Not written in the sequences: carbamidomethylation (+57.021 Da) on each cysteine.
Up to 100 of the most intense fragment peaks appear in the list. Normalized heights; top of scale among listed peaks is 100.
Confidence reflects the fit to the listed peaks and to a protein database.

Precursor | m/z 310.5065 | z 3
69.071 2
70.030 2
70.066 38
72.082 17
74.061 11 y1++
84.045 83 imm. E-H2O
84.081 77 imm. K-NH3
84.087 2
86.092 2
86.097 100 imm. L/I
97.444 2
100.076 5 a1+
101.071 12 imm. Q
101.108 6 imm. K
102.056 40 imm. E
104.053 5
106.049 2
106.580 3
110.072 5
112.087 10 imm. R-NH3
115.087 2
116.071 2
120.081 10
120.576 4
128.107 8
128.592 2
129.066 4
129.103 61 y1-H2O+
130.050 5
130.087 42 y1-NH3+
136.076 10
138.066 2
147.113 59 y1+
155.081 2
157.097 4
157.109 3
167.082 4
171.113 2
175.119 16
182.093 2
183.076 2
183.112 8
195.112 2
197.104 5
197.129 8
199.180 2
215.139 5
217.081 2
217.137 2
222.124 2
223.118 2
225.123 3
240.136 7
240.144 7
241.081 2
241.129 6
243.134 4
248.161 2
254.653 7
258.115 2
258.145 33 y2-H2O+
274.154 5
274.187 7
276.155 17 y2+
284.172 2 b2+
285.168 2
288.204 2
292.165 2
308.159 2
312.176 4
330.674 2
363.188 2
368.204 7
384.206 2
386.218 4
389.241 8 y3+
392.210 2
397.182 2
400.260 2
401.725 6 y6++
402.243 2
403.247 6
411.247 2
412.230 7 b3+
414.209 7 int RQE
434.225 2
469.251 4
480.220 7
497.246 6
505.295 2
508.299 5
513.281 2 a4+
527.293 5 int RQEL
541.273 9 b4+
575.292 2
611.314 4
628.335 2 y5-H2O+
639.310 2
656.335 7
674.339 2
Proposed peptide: [Delta:H(2)C(2)]-TRQELEK (likely)
Neutral mass: 928.498 Da

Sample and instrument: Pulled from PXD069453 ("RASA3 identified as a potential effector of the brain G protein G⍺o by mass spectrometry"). The sample was taken from Mus musculus. Recorded for this sample: material: whole brain lysate immunoprecipitate; treatment: anti-Gαo IP, GTPγS; dose: 100 µM nucleotide; extract: gel plug in-gel tryptic digest. Peptides were produced with trypsin as the protease. The peptide ions were fragmented by HCD; the mass spectrometer was Q Exactive Plus.